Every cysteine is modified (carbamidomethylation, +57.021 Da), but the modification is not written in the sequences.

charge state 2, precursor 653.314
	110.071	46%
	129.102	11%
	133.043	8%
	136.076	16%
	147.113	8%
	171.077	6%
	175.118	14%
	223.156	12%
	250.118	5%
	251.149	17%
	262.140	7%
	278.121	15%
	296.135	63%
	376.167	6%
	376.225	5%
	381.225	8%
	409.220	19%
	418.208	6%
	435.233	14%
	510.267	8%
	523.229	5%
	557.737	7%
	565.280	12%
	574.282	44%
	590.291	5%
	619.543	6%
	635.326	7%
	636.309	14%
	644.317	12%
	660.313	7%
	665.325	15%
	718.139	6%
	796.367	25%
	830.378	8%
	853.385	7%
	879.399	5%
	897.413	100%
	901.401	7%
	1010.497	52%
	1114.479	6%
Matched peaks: 897.413 y(7), 296.135 b(3), 1010.497 y(8), 110.071 immonium H, 574.282 y(9) 2+, 796.367 y(6), 409.220 b(4), 251.149 int. HL, 136.076 immonium Y, 278.121 b(3)-H2O, 665.325 y(5), 435.233 y(3), 175.118 y(1), 644.317 parent-H2O 2+, 223.156 int. HL-CO, 565.280 y(9)-H2O 2+, 510.267 b(5), 381.225 a(4), 853.385 b(8)-H2O, 418.208 y(3)-NH3, 879.399 y(7)-H2O
First choice: SAHLTMTEPYR
Probability: 0.99
Modified residues: none
Molecular formula: C56H88N16O18S
Theoretical neutral mass: 1304.6183 Da
Explained intensity: 79%
Bond coverage: 7 of 10
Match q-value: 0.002
Protein's organism: Mus musculus
Residues whose order the peaks leave open: S1-A2, T7-E8, P9-Y10

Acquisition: Derived from Mus musculus. For digestion, trypsin was used. Instrument = Orbitrap Exploris 480; fragmentation = HCD.